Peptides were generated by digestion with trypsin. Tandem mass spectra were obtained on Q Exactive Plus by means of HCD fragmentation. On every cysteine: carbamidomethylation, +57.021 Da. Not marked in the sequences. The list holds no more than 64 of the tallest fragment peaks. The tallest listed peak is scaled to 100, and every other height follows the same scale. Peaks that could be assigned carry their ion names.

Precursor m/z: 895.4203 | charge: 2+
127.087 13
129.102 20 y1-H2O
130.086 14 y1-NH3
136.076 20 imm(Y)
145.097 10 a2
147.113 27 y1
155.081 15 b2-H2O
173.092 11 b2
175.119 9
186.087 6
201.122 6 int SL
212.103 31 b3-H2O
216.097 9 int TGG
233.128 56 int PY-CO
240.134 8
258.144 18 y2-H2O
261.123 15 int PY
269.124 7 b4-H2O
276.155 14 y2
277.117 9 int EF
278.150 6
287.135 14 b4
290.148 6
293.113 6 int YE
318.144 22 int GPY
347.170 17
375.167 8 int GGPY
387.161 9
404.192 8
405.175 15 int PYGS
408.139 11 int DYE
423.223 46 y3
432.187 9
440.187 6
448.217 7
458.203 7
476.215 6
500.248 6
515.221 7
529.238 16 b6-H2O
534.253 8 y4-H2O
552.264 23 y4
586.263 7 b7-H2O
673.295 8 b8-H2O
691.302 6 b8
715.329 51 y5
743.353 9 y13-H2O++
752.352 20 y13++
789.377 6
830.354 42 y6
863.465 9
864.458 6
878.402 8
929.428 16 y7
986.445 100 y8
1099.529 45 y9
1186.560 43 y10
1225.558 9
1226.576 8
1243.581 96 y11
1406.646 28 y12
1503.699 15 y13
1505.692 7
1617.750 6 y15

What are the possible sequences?
ATGGPYGSLGVDYEFEK (prob. 99%)

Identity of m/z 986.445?
Ion: y8. m/z: 986.445. Corresponds to the last 8 residues (GVDYEFEK), charge 1+.

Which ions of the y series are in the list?
y1, y2, y3, y4, y5, y6, y7, y8, y9, y10, y11, y12, y13 and y15.

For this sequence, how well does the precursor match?
Taking 895.4176 as the calculated m/z, the error equals +3.0 ppm.